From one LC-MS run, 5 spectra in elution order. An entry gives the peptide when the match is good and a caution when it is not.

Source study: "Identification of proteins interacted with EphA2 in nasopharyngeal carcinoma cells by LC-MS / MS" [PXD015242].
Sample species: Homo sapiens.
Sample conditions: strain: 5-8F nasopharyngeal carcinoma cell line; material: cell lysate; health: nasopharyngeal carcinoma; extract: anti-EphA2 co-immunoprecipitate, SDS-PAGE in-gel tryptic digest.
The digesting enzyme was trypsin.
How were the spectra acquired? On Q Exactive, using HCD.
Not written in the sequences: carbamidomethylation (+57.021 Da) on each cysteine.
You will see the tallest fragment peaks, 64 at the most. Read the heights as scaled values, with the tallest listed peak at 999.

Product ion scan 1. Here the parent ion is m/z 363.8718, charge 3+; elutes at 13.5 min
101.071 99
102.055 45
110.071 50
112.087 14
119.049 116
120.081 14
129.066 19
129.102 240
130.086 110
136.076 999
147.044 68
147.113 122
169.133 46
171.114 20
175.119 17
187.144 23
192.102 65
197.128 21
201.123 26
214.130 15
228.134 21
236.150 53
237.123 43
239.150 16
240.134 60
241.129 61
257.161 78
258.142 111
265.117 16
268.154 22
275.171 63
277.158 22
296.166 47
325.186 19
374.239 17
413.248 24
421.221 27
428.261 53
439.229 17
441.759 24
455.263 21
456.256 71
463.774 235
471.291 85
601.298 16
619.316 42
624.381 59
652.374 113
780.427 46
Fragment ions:
101.07 → imm. Q
112.09 → imm. R-NH3
129.10 → y1-H2O
130.09 → y1-NH3
136.08 → imm. Y
147.11 → y1
169.13 → PV-CO internal
197.13 → PV internal
228.13 → VQ internal
236.15 → y4^2
237.12 → a2
257.16 → y2-H2O
258.14 → y2-NH3
265.12 → b2
275.17 → y2
325.19 → PVQ internal
374.24 → y3
413.25 → y7^2
421.22 → b3
455.26 → y8-NH3^2
456.26 → TRPT internal
463.77 → y8^2
471.29 → y4
619.32 → b5
Match: YTRPTPVQK (confidence 99%)
PTMs: none | Chemical formula: C49H80N14O14 | Precursor error: -3.9 ppm

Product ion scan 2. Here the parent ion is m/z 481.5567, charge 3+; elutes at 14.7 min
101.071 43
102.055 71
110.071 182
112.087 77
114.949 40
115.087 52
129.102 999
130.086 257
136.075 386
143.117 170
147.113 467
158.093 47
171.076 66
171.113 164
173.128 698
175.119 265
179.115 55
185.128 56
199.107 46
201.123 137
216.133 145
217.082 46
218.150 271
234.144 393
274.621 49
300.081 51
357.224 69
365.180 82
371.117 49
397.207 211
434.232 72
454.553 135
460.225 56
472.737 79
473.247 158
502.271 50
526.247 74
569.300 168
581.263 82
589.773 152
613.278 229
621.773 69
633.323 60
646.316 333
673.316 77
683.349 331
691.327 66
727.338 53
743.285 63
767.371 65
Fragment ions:
102.06 → imm. E
112.09 → imm. R-NH3
129.10 → y1-H2O
130.09 → y1-NH3
136.08 → imm. Y
147.11 → y1
173.13 → a2
179.12 → b3^2
199.11 → y3^2
201.12 → b2
216.13 → y2-H2O
217.08 → SE internal
234.14 → y2
357.22 → b3
397.21 → y3
460.23 → p-CH4SO^3
526.25 → y4
569.30 → b5
589.77 → y10-CH4SO^2
613.28 → y5
621.77 → y10^2
683.35 → b6
743.29 → y6-NH3
Match: SIRPDNM[+15.9949]SEYSK (confidence 99%)
PTMs: oxidation on M7 | Chemical formula: C59H95N17O23S | Precursor error: -1.7 ppm

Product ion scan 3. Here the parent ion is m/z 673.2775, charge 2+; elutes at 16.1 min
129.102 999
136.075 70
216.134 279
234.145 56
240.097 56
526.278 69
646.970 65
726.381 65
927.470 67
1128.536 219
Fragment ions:
129.10 → y1-H2O
136.08 → imm. Y
216.13 → b2
Match: KSYQCNECEK (confidence 60%)

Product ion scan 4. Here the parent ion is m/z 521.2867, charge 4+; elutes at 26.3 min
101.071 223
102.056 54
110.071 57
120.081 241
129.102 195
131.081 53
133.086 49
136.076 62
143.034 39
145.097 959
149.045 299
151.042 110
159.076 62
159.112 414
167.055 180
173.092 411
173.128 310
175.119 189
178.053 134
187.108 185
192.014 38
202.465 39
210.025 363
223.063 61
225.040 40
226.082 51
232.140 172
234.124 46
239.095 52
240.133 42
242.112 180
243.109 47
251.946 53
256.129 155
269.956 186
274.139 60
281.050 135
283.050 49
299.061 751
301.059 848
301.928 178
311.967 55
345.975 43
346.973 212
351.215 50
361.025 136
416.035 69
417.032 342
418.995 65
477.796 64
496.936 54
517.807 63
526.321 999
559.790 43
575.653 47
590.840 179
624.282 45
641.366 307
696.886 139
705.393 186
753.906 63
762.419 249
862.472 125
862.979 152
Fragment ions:
101.07 → imm. Q
102.06 → imm. E
145.10 → a2
173.09 → b2
175.12 → y1
232.14 → y2
242.11 → b3-H2O
256.13 → SVS-H2O internal
274.14 → SVS internal
351.22 → y9^3
477.80 → y8^2
517.81 → y9-NH3^2
526.32 → y9^2
590.84 → y10^2
641.37 → y11^2
696.89 → y12-NH3^2
705.39 → y12^2
753.91 → y13-NH3^2
762.42 → y13^2
862.47 → y15^2
862.98 → y15^2+i
Match: TASVSINQTEPPKVRLEGR (confidence 99%)
PTMs: none | Chemical formula: C88H152N28O30 | Precursor error: -2.5 ppm | Taxon: Homo sapiens

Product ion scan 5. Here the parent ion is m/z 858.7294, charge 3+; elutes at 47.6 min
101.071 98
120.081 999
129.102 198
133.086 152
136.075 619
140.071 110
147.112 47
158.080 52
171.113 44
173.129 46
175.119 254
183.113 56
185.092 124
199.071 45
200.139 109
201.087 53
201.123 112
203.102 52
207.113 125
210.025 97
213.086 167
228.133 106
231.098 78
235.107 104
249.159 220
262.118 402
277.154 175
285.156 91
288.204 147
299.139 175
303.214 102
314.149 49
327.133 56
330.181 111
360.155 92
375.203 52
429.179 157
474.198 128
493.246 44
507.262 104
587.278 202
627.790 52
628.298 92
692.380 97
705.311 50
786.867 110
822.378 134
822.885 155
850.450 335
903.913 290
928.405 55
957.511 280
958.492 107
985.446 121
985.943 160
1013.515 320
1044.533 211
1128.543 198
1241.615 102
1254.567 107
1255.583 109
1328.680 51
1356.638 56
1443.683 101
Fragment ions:
101.07 → imm. Q
120.08 → imm. F
136.08 → imm. Y
175.12 → y1
200.14 → NL-CO internal
201.09 → AE internal
203.10 → a2
207.11 → YA-CO internal
213.09 → b2-H2O
228.13 → NL internal
231.10 → b2
235.11 → YA internal
249.16 → LY-CO internal
262.12 → FN internal
277.15 → LY internal
299.14 → YY-CO internal
303.21 → y2
327.13 → YY internal
360.16 → b3-H2O
375.20 → FNL internal
474.20 → b4-H2O
507.26 → y8^2
587.28 → b5-H2O
692.38 → y5
786.87 → y13^2
822.38 → y14^2
822.89 → y14^2+i
850.45 → y7
903.91 → y15^2
985.45 → y16^2
985.94 → y16^2+i
1013.52 → y8
1128.54 → y9
1241.62 → y10
1356.64 → y11
1443.68 → y12
Match: ETFNLYYAESDLDYGTNFQKR (confidence 99%)
PTMs: none | Chemical formula: C116H164N28O39 | Precursor error: -1.8 ppm | Taxon: Homo sapiens